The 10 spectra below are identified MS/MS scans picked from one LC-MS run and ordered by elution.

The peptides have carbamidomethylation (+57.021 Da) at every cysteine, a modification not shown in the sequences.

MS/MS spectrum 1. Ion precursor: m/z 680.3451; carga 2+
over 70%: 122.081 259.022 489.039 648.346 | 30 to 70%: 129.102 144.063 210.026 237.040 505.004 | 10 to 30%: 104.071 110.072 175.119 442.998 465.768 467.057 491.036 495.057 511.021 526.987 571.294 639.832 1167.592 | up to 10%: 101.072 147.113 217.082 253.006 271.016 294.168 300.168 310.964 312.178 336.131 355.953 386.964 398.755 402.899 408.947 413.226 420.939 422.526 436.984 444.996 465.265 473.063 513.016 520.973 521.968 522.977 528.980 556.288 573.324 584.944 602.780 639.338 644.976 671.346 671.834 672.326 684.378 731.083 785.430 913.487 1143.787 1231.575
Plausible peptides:
1) KGGGM[Oxidation]QTISATHR (0.90)
Calculated monoisotopic mass: 1358.6725 Da
Cleavages seen: 8 of 12
Order not fixed by the main ion series: K1-G4, S9-A10
Explained peaks: [(101.072, "imm(Q)"), (110.072, "imm(H)"), (175.119, "y1"), (294.168, "y2-H2O"), (300.168, "b4"), (312.178, "y2"), (413.226, "y3"), (571.294, "y5"), (648.346, "p-CH4SO^2+"), (671.346, "p-H2O^2+"), (671.834, "p-NH3^2+"), (684.378, "y6"), (785.430, "y7"), (913.487, "y8"), (1167.592, "y12-CH4SO")]

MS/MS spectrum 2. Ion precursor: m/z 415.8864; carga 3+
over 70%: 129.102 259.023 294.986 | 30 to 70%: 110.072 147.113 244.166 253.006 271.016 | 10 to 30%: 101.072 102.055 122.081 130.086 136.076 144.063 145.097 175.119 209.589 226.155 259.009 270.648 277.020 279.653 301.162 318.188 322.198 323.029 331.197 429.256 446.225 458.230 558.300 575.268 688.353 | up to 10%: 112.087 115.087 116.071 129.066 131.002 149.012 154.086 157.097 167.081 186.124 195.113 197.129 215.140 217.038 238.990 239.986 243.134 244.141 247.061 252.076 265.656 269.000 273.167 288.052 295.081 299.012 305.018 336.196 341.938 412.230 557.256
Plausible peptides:
1) RSGKELEDSPK (0.99)
Calculated monoisotopic mass: 1244.6361 Da
Cleavages seen: 9 of 10
Order not fixed by the main ion series: R1-S2
Explained peaks: [(102.055, "imm(E)"), (112.087, "imm(R-NH3)"), (129.102, "y1-H2O"), (130.086, "y1-NH3"), (147.113, "y1"), (157.097, "y3-H2O^2+"), (226.155, "y2-H2O"), (244.141, "b2"), (244.166, "y2"), (270.648, "b5-H2O^2+"), (273.167, "a3"), (279.653, "b5^2+"), (301.162, "b3"), (331.197, "y3"), (336.196, "b6^2+"), (412.230, "b4-NH3"), (429.256, "b4"), (446.225, "y4"), (458.230, "b8^2+"), (557.256, "y5-H2O"), (558.300, "b5"), (575.268, "y5"), (688.353, "y6")]

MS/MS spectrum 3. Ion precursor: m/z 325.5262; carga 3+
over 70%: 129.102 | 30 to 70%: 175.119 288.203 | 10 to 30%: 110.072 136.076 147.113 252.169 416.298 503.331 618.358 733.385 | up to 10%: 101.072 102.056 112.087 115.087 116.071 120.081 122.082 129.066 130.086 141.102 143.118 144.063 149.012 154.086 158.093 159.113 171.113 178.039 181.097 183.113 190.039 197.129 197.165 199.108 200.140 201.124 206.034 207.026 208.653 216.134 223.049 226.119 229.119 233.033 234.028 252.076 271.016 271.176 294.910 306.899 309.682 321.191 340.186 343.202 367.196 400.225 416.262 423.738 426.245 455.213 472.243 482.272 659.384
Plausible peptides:
1) KLDDSKLR (0.99)
Calculated monoisotopic mass: 973.5556 Da
Cleavages seen: 7 of 7
Order not fixed by the main ion series: none
Explained peaks: [(112.087, "imm(R-NH3)"), (158.093, "y1-NH3"), (175.119, "y1"), (200.140, "y3-NH3^2+"), (208.653, "y3^2+"), (252.169, "y4^2+"), (271.176, "y2-NH3"), (288.203, "y2"), (309.682, "y5^2+"), (340.186, "b3-NH3"), (367.196, "y6^2+"), (416.298, "y3"), (423.738, "y7^2+"), (455.213, "b4-NH3"), (472.243, "b4"), (503.331, "y4"), (618.358, "y5"), (733.385, "y6")]

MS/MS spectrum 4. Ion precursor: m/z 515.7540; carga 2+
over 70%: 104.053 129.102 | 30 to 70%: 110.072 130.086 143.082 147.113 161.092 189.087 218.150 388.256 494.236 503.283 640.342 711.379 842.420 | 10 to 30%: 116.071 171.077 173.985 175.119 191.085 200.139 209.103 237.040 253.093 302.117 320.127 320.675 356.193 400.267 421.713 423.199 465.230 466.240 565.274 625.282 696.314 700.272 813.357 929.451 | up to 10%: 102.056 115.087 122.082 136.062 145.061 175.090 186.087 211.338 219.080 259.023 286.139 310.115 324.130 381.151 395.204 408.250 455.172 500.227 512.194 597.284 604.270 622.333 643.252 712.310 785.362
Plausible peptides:
1) TSMAHDGLAK (0.99)
Calculated monoisotopic mass: 1029.4913 Da
Cleavages seen: 9 of 9
Order not fixed by the main ion series: none
Explained peaks: [(104.053, "imm(M)"), (110.072, "imm(H)"), (129.102, "y1-H2O"), (130.086, "y1-NH3"), (147.113, "y1"), (161.092, "a2"), (171.077, "b2-H2O"), (189.087, "b2"), (191.085, "internal-SM-CO"), (200.139, "y2-H2O"), (209.103, "internal-AH"), (218.150, "y2"), (219.080, "internal-SM"), (253.093, "internal-HD"), (286.139, "internal-DGL"), (302.117, "b3-H2O"), (310.115, "internal-HDG"), (320.127, "b3"), (320.675, "y6^2+"), (324.130, "internal-AHD"), (356.193, "y7^2+"), (381.151, "internal-AHDG"), (388.256, "y4"), (421.713, "y8^2+"), (423.199, "internal-HDGL"), (455.172, "internal-MAHD"), (465.230, "y9^2+"), (503.283, "y5"), (622.333, "y6-H2O"), (640.342, "y6"), (643.252, "b6"), (700.272, "b7"), (711.379, "y7"), (785.362, "a8"), (813.357, "b8"), (842.420, "y8"), (929.451, "y9")]

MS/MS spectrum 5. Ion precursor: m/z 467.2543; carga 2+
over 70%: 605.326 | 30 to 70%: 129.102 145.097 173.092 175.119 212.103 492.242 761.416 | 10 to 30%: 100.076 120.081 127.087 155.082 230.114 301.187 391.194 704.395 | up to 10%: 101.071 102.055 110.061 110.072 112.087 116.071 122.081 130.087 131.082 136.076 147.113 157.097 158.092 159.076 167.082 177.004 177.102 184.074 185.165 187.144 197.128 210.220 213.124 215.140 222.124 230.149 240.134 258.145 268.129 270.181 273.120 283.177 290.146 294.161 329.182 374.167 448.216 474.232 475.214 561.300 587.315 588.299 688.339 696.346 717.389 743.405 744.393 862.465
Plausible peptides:
1) ATGVLTTDR (0.99)
Calculated monoisotopic mass: 932.4927 Da
Cleavages seen: 8 of 8
Order not fixed by the main ion series: none
Explained peaks: [(112.087, "imm(R-NH3)"), (129.102, "internal-GV-CO"), (131.082, "internal-TG-CO"), (145.097, "a2"), (155.082, "b2-H2O"), (157.097, "internal-GV"), (158.092, "y1-NH3"), (159.076, "internal-TG"), (173.092, "b2"), (175.119, "y1"), (187.144, "internal-LT-CO"), (197.128, "internal-LT-H2O"), (212.103, "b3-H2O"), (215.140, "internal-LT"), (230.114, "b3"), (240.134, "internal-TGV-H2O"), (258.145, "internal-TGV"), (270.181, "internal-GVL"), (273.120, "y2-NH3"), (290.146, "y2"), (294.161, "y5-H2O^2+"), (301.187, "a4"), (329.182, "b4"), (374.167, "y3-NH3"), (391.194, "y3"), (474.232, "y4-H2O"), (475.214, "y4-NH3"), (492.242, "y4"), (587.315, "y5-H2O"), (588.299, "y5-NH3"), (605.326, "y5"), (704.395, "y6"), (743.405, "y7-H2O"), (744.393, "y7-NH3"), (761.416, "y7"), (862.465, "y8")]

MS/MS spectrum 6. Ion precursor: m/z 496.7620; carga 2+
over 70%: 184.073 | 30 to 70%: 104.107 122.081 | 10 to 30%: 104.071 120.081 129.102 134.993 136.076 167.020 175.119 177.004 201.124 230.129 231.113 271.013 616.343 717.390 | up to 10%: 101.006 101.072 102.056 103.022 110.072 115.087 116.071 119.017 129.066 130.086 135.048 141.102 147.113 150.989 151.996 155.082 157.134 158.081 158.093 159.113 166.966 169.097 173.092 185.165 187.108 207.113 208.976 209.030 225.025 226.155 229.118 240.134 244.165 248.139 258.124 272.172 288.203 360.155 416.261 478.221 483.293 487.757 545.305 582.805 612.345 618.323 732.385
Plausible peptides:
1) QFTAEQLR (0.99)
Calculated monoisotopic mass: 991.5087 Da
Cleavages seen: 6 of 7
Order not fixed by the main ion series: Q1-F2
Explained peaks: [(101.072, "a1"), (102.056, "imm(E)"), (120.081, "imm(F)"), (158.093, "y1-NH3"), (175.119, "y1"), (248.139, "a2"), (258.124, "b2-H2O"), (288.203, "y2"), (360.155, "b3-NH3"), (416.261, "y3"), (487.757, "p-H2O^2+"), (545.305, "y4"), (616.343, "y5"), (717.390, "y6")]

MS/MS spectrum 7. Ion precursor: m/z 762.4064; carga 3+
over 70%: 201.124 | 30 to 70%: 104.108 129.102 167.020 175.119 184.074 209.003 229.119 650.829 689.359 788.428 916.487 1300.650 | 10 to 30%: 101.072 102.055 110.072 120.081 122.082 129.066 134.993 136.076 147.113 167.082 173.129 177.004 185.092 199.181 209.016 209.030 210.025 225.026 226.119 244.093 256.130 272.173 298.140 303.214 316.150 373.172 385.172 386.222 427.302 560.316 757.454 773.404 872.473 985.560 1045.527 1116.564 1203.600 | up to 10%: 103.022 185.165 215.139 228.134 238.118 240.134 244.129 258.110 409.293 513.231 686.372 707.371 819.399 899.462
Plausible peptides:
1) VESLDKTVLPSAEQVEQEKR (0.99)
Calculated monoisotopic mass: 2284.1911 Da
Cleavages seen: 14 of 19
Order not fixed by the main ion series: V1-E2, L4-T7, Q17-E18
Explained peaks: [(101.072, "imm(Q)"), (102.055, "imm(E)"), (167.082, "internal-PS-H2O"), (175.119, "y1"), (185.092, "internal-PS"), (201.124, "a2"), (228.134, "internal-QV"), (229.119, "b2"), (238.118, "internal-PSA-H2O"), (244.129, "internal-DK"), (256.130, "internal-PSA"), (258.110, "internal-EQ"), (298.140, "b3-H2O"), (303.214, "y2"), (316.150, "b3"), (385.172, "internal-PSAE"), (513.231, "internal-PSAEQ"), (560.316, "y4"), (650.829, "y11^2+"), (686.372, "y18^3+"), (689.359, "y5"), (707.371, "y12^2+"), (773.404, "b7"), (788.428, "y6"), (872.473, "b8"), (899.462, "y7-NH3"), (916.487, "y7"), (985.560, "b9"), (1045.527, "y8"), (1116.564, "y9"), (1203.600, "y10"), (1300.650, "y11")]

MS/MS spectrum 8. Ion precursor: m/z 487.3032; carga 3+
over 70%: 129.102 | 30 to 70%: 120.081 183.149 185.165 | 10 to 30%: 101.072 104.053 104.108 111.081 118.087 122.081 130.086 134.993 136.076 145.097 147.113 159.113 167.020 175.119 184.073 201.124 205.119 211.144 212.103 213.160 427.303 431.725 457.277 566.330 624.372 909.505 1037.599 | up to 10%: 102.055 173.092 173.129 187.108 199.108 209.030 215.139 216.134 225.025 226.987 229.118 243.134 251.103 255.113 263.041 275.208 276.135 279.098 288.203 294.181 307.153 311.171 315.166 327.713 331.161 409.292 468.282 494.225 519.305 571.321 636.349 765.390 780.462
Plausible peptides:
1) LVPLKETISGFKK (0.99)
Calculated monoisotopic mass: 1458.8810 Da
Cleavages seen: 7 of 12
Order not fixed by the main ion series: L1-V2, P3-L4, T7-I8, S9-F11
Explained peaks: [(102.055, "imm(E)"), (120.081, "imm(F)"), (129.102, "y1-H2O"), (130.086, "y1-NH3"), (147.113, "y1"), (185.165, "a2"), (213.160, "b2"), (275.208, "y2"), (468.282, "internal-PLKE"), (519.305, "y9^2+"), (566.330, "y5"), (624.372, "y11^2+"), (780.462, "y7"), (909.505, "y8"), (1037.599, "y9")]

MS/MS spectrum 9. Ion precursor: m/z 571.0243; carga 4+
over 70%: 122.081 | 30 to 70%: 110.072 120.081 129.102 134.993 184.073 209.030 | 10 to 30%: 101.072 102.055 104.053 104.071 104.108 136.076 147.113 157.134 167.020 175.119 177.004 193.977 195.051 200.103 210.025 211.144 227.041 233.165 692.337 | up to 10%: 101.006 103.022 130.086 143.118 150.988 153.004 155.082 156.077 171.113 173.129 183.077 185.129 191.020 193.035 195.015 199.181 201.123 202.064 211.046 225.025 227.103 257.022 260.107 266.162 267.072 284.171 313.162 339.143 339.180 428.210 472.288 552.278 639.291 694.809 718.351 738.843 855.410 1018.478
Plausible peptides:
1) ALKDFTEAQMQYHAESFHK (0.90)
Calculated monoisotopic mass: 2280.0634 Da
Cleavages seen: 8 of 18
Order not fixed by the main ion series: A1-L2, K3-E7, A8-Q9, M10-Q11, A14-F17
Explained peaks: [(101.072, "imm(Q)"), (102.055, "imm(E)"), (104.053, "imm(M)"), (110.072, "imm(H)"), (120.081, "imm(F)"), (129.102, "y1-H2O"), (130.086, "y1-NH3"), (136.076, "imm(Y)"), (147.113, "y1"), (157.134, "a2"), (185.129, "b2"), (266.162, "y2-H2O"), (284.171, "y2"), (428.210, "y7^2+"), (639.291, "y10^2+"), (694.809, "y11-NH3^2+"), (718.351, "y6"), (738.843, "y12^2+"), (855.410, "y7"), (1018.478, "y8")]

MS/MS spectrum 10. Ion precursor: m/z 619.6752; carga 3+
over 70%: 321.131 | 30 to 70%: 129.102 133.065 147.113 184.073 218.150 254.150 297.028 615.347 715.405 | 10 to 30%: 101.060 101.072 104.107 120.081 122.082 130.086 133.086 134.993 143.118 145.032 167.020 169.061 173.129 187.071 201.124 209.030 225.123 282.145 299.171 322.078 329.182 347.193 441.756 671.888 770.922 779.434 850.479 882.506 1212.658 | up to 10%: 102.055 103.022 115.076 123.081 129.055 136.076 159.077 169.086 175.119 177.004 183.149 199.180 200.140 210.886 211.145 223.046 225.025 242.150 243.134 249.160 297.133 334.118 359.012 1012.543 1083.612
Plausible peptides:
1) EGIQSISALRDQLVEAK (0.99)
Calculated monoisotopic mass: 1856.0003 Da
Cleavages seen: 8 of 16
Order not fixed by the main ion series: E1-G2, S7-V14
Explained peaks: [(101.072, "imm(Q)"), (102.055, "a1"), (129.102, "y1-H2O"), (130.086, "y1-NH3"), (147.113, "y1"), (159.077, "a2"), (169.061, "b2-H2O"), (187.071, "b2"), (200.140, "y2-H2O"), (201.124, "y2-NH3"), (218.150, "y2"), (282.145, "b3-H2O"), (299.171, "internal-GIQ"), (329.182, "y3-H2O"), (347.193, "y3"), (615.347, "y11^2+"), (671.888, "y12^2+"), (715.405, "y13^2+"), (770.922, "y14-NH3^2+"), (779.434, "y14^2+"), (1212.658, "y11-NH3")]

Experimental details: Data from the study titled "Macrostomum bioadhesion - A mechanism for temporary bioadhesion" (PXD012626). The sample was obtained from Macrostomum lignano. Conditions of this sample: strain: DV1. Digest: trypsin. Measured on Q Exactive (HCD).